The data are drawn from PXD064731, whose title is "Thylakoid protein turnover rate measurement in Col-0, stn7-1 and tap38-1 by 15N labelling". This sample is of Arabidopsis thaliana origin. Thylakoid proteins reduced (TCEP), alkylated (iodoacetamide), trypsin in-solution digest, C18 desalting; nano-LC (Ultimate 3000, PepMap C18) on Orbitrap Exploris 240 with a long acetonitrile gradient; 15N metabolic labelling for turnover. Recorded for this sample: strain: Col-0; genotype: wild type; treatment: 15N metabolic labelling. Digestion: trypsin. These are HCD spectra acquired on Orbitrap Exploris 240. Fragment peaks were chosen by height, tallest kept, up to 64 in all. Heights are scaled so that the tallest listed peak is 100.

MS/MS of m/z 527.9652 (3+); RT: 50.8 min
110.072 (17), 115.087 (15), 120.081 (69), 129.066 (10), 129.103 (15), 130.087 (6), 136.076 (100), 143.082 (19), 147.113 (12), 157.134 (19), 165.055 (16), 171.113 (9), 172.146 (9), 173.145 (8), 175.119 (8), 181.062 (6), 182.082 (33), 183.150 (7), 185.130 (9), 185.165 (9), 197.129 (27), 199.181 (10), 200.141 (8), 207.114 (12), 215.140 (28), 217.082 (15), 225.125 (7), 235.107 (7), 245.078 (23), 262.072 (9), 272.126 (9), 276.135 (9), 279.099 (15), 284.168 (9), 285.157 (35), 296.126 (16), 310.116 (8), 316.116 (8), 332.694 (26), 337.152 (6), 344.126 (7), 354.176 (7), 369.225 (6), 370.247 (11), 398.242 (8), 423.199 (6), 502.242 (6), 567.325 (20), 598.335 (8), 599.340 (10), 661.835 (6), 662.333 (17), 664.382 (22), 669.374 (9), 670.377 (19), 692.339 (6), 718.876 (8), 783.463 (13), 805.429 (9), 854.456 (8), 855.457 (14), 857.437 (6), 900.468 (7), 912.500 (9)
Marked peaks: y1 (175.119); y3 (369.225); y5 (567.325); y5^2 (284.168); y6 (664.382); y6^2 (332.694); b6 (692.339); b7 (805.429); b11-H2O^2 (598.335); F immonium (120.081)
Top candidate: GKFDPFLLPPTPPR
Probability: 90%
Mods: none
Matched intensity: 20%
Cleavages seen: 6 of 13
Stretches of unproven order: G1-F6, P10-T11